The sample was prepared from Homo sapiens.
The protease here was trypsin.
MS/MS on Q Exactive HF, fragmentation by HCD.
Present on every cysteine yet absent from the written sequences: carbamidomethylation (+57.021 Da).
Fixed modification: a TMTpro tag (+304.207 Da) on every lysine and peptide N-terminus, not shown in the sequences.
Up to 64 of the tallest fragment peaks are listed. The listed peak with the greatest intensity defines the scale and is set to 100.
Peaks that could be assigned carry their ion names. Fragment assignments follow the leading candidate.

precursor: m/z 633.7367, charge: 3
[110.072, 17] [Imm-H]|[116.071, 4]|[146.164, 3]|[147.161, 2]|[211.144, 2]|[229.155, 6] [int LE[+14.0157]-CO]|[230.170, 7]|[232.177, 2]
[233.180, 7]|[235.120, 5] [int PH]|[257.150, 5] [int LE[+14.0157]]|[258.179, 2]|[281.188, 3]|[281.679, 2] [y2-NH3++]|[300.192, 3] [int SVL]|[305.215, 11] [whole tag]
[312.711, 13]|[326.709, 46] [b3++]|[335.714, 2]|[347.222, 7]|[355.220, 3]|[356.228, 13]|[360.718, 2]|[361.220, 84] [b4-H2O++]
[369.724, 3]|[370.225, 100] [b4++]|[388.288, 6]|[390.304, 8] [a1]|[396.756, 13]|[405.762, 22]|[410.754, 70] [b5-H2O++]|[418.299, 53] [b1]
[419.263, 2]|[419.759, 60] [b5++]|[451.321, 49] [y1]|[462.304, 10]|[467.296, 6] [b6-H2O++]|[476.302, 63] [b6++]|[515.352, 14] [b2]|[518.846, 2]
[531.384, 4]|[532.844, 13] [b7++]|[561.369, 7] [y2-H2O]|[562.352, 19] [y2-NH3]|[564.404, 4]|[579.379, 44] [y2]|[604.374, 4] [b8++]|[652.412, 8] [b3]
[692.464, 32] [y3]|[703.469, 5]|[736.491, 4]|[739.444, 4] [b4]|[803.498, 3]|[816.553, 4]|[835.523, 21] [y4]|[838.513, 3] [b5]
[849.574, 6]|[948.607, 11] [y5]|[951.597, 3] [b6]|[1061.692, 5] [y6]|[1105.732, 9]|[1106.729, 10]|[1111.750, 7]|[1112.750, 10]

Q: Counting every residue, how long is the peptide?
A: 11 residues.

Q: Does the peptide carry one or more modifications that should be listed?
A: Yes. Present: methylation on E8.

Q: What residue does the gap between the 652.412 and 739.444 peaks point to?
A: Gap: 87.032 | Match: serine (S) | Residue mass: 87.032

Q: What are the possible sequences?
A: LPHSVLLE[+14.0157]IQK
Estimated probability: 90%

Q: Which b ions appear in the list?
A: b1, b2, b3, b4, b5, b6, b7 and b8.

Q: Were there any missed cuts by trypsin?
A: No.

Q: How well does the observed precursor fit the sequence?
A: From the calculated m/z, 633.7356, an error of +1.7 ppm follows.